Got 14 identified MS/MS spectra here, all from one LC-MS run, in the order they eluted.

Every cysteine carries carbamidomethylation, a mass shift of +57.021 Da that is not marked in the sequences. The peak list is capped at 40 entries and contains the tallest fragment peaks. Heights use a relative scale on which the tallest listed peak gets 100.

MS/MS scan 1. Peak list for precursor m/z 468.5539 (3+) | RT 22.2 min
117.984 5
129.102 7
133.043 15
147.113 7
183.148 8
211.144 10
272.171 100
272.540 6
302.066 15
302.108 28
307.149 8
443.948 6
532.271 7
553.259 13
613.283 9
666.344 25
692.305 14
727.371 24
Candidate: CQRPAVCNAAEK
Match probability: 90%
Other possibilities: -
Peaks accounted for:
- y1-H2O, 129.102
- a1, 133.043
- y1, 147.113
- b5++, 307.149
- y5, 532.271
- b5, 613.283
- y6, 692.305

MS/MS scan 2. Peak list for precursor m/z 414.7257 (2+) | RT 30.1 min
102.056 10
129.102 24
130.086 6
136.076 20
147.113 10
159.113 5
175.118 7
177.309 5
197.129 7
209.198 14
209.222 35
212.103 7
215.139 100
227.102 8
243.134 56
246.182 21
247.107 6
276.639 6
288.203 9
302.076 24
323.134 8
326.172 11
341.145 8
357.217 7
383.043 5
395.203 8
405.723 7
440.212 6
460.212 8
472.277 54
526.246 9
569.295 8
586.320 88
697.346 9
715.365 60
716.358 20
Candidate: LENPEVK
Match probability: 99%
Other possibilities: -
Peaks accounted for:
- immonium E, 102.056
- y1-H2O, 129.102
- y1-NH3, 130.086
- y1, 147.113
- internal NP, 212.103
- a2, 215.139
- internal PE, 227.102
- b2, 243.134
- y2, 246.182
- internal ENP-H2O, 323.134
- internal PEV, 326.172
- internal ENP, 341.145
- y3-H2O, 357.217
- prec-H2O++, 405.723
- internal NPEV, 440.212
- y4, 472.277
- y5-NH3, 569.295
- y5, 586.320
- y6, 715.365

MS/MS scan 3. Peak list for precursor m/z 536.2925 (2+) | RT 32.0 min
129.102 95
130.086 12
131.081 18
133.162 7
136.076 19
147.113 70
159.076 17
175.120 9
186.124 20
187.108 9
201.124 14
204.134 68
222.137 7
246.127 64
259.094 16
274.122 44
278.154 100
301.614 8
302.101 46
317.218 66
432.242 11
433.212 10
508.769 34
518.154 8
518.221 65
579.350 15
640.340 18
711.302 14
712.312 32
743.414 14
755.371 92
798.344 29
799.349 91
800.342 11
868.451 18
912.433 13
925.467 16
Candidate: RVATPDDLGK
Match probability: 90%
Other possibilities: -
Peaks accounted for:
- y1-H2O, 129.102
- y1-NH3, 130.086
- y1, 147.113
- y2-H2O, 186.124
- y2-NH3, 187.108
- y2, 204.134
- y3, 317.218
- y4, 432.242
- b6, 640.340
- b7, 755.371
- b8, 868.451
- b9, 925.467

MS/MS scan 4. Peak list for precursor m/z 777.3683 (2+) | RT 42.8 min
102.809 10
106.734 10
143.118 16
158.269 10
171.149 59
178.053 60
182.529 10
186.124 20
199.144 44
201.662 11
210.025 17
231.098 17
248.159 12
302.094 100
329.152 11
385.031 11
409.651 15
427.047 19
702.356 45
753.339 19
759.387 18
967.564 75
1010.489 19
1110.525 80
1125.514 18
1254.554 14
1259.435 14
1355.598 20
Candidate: VVTEDGTVEYQGEK
Match probability: 90%
Other possibilities: -
Peaks accounted for:
- a2, 171.149
- b2, 199.144
- y6, 753.339
- y9, 1010.489
- y10, 1125.514
- y11, 1254.554
- y12, 1355.598

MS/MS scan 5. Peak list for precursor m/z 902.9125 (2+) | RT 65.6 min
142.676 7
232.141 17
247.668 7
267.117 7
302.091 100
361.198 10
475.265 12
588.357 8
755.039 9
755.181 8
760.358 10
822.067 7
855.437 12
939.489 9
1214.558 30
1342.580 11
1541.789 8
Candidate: IGEYQDCSYTISGVGR
Match probability: 90%
Other possibilities: -
Peaks accounted for:
- y2, 232.141
- y5, 475.265
- y6, 588.357
- y9, 939.489
- y11, 1214.558
- y12, 1342.580

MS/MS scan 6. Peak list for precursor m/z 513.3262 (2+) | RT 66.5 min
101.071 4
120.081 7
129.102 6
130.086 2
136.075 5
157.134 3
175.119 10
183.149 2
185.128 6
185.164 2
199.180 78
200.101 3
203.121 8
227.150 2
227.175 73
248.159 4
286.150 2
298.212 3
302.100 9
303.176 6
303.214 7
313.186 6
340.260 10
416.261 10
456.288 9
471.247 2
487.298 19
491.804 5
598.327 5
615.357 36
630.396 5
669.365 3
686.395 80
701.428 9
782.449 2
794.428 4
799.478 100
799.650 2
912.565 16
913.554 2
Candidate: ILIAQAIQR
Match probability: 99%
Other possibilities: -
Peaks accounted for:
- immonium Q, 101.071
- internal IA-CO, 157.134
- y1, 175.119
- internal IA, 185.128
- a2, 199.180
- internal AQ, 200.101
- b2, 227.175
- y2-NH3, 286.150
- internal LIA, 298.212
- y2, 303.176
- internal IAQ, 313.186
- b3, 340.260
- y3, 416.261
- y4, 487.298
- y5-NH3, 598.327
- y5, 615.357
- y6-NH3, 669.365
- y6, 686.395
- y7-NH3, 782.449
- y7, 799.478
- y8, 912.565

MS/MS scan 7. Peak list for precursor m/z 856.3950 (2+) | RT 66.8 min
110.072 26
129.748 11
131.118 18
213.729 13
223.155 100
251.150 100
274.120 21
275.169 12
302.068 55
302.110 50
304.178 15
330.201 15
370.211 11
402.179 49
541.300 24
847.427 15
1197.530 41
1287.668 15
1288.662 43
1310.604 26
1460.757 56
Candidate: LCQIDDEYGTLEAGK
Match probability: 90%
Other possibilities: -
Peaks accounted for:
- b2, 274.120
- y3, 275.169
- b3, 402.179
- y11, 1197.530
- y12, 1310.604

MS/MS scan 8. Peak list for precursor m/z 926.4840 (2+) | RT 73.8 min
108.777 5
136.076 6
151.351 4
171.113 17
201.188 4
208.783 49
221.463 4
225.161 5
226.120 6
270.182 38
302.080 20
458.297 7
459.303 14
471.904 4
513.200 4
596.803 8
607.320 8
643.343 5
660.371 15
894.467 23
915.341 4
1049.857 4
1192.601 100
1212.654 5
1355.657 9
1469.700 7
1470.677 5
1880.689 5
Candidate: AVVLNYPSNPTGVTYTR
Match probability: 90%
Other possibilities: -
Peaks accounted for:
- immonium Y, 136.076
- b2, 171.113
- b3, 270.182
- y11++, 596.803
- b6-NH3, 643.343
- b6, 660.371
- y8, 894.467
- y11, 1192.601
- y12, 1355.657
- y13, 1469.700

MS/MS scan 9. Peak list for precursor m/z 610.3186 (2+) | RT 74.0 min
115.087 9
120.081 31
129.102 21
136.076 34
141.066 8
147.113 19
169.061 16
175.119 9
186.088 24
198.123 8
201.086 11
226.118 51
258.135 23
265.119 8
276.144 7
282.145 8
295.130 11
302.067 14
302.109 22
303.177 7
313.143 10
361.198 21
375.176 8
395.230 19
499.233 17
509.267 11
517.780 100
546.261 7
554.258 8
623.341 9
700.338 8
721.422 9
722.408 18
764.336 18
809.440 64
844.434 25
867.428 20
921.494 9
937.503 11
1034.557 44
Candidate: ANPQSVIDTFK
Match probability: 99%
Other possibilities: -
Peaks accounted for:
- immonium F, 120.081
- y1-H2O, 129.102
- y1, 147.113
- b2-NH3, 169.061
- b2, 186.088
- internal PQ-CO, 198.123
- internal PQ, 226.118
- y3, 395.230
- y9-NH3++, 509.267
- y9++, 517.780
- y5, 623.341
- y6, 722.408
- y7, 809.440
- y8, 937.503
- y9, 1034.557

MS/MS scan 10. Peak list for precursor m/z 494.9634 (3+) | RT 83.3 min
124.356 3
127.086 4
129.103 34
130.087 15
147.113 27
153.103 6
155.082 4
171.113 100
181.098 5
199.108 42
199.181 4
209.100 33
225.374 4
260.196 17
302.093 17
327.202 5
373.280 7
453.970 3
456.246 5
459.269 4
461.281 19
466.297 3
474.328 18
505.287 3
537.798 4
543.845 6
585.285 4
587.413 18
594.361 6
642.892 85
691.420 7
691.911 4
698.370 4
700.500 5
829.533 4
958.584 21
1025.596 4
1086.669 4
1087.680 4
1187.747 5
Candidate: TPPTKEELLTLIK
Match probability: 99%
Other possibilities: -
Peaks accounted for:
- y1-H2O, 129.103
- y1-NH3, 130.087
- y1, 147.113
- a2, 171.113
- b2-H2O, 181.098
- b2, 199.108
- y2, 260.196
- internal PTK, 327.202
- y3, 373.280
- internal PTKE, 456.246
- y12+++, 461.281
- y4, 474.328
- b9++, 505.287
- y9++, 543.845
- internal PTKEE, 585.285
- y5, 587.413
- y10++, 594.361
- y11++, 642.892
- y12++, 691.420
- internal PTKEEL, 698.370
- y6, 700.500
- y7, 829.533
- y8, 958.584
- y9, 1086.669
- y9 isotope, 1087.680

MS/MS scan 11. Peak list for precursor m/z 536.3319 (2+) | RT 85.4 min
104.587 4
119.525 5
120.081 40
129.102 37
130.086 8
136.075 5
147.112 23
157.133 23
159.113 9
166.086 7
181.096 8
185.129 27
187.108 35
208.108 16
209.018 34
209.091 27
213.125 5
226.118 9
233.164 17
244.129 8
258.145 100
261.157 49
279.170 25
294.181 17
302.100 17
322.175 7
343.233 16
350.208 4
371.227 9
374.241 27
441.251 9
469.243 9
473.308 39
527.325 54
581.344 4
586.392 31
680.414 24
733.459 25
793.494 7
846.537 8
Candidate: QPIFLVINK
Match probability: 99%
Other possibilities: -
Peaks accounted for:
- immonium F, 120.081
- y1-H2O, 129.102
- y1-NH3, 130.086
- y1, 147.112
- b2-H2O, 208.108
- b2-NH3, 209.091
- b2, 226.118
- y2-NH3, 244.129
- y2, 261.157
- b3-NH3, 322.175
- y3, 374.241
- b4-NH3, 469.243
- y4, 473.308
- prec-H2O++, 527.325
- b5-H2O, 581.344
- y5, 586.392
- b6-H2O, 680.414
- y6, 733.459
- b7-H2O, 793.494
- y7, 846.537

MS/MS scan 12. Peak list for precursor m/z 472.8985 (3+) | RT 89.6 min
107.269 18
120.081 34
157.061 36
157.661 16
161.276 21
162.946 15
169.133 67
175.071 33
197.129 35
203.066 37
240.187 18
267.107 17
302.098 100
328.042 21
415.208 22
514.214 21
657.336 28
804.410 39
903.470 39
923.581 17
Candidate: SDDPVVFLEHMK
Match probability: 90%
Other possibilities: -
Peaks accounted for:
- immonium F, 120.081
- a2, 175.071
- b2, 203.066
- y3, 415.208
- b5, 514.214
- y5, 657.336
- y6, 804.410
- y7, 903.470

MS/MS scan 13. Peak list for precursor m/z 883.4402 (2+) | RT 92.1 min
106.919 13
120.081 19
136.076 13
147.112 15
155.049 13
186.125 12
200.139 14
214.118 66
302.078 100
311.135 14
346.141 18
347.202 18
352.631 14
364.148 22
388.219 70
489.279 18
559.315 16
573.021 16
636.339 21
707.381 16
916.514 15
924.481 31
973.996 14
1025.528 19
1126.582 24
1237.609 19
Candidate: ESFYITTPIYYPSGK
Match probability: 90%
Other possibilities: -
Peaks accounted for:
- immonium F, 120.081
- immonium Y, 136.076
- y1, 147.112
- y2-H2O, 186.125
- b3-H2O, 346.141
- b3, 364.148
- y4, 388.219
- y8, 924.481
- y9, 1025.528
- y10, 1126.582

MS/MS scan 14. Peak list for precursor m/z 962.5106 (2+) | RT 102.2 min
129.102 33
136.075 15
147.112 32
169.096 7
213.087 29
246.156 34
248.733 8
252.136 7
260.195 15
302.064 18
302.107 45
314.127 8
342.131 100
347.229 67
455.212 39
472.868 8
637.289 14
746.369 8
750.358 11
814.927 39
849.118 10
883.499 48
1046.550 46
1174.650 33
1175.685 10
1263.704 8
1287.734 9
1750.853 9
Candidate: (pyro)-QALPDEIKYPYYISLK
Match probability: 99%
Other possibilities: -
Peaks accounted for:
- y1-H2O, 129.102
- immonium Y, 136.075
- y1, 147.112
- internal PD, 213.087
- y2, 260.195
- internal PDE, 342.131
- y3, 347.229
- internal LPDE, 455.212
- b6, 637.289
- internal PDEIKY, 746.369
- b7, 750.358
- y13++, 814.927
- y7, 883.499
- y8, 1046.550
- y9, 1174.650
- y10, 1287.734

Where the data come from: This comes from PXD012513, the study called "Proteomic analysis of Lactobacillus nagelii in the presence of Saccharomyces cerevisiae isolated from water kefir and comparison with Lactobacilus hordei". Recorded for this sample: organism: Liquorilactobacillus hordei; strain: TMW 1.1822; material: whole culture cells; treatment: none (single culture); time: 10 hour; medium: water kefir medium. enzyme=trypsin. The peptide ions were fragmented by HCD; the mass spectrometer was Q Exactive HF.